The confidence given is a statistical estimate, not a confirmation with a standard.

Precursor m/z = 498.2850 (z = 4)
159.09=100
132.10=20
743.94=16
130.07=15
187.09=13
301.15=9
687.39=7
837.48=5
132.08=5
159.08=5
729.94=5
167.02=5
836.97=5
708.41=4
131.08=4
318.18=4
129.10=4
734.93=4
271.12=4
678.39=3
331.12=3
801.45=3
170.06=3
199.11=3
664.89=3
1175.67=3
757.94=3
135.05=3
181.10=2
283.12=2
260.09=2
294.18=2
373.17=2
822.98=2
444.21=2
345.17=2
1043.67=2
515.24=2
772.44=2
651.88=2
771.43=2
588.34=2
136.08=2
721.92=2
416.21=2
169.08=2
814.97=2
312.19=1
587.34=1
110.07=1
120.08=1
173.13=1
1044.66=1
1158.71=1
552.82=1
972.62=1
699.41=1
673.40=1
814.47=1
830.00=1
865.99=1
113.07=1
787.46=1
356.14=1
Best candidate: ASGDLAKKKIYPTIWWL (prob. 99%)
PTMs: none
Molecular formula: C97H148N22O23
Error: +1.1 ppm
From protein: Glucose-6-phosphate 1-dehydrogenase (G6PD, P11413)
Position in protein: 39-55
Neutral mass: 1989.111 Da
Annotated peaks: 159.09 = imm(W), 132.10 = y1, 743.94 = b14^2, 687.39 = b13^2, 837.48 = b15^2 isotope, 159.08 = b2, 729.94 = y11-NH3^2, 836.97 = b15^2, 131.08 = a2, 318.18 = y2, 734.93 = b14-H2O^2, 678.39 = b13-H2O^2, 331.12 = b4, 199.11 = internal PT, 1175.67 = b11, 181.10 = internal PT-H2O, 260.09 = internal SGD, 294.18 = internal PTI-H2O, 373.17 = internal WW, 444.21 = b5, 345.17 = internal WW-CO, 515.24 = b6, 771.43 = b8, 588.34 = b11^2, 136.08 = imm(Y), 416.21 = a5, 312.19 = internal PTI

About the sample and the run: The study covers Escherichia coli and Homo sapiens. Experimental condition: strain: A549; material: cells. Measurement was carried out with no protease digestion. Peptides were fragmented with HCD and the spectra were recorded on Orbitrap Exploris 480.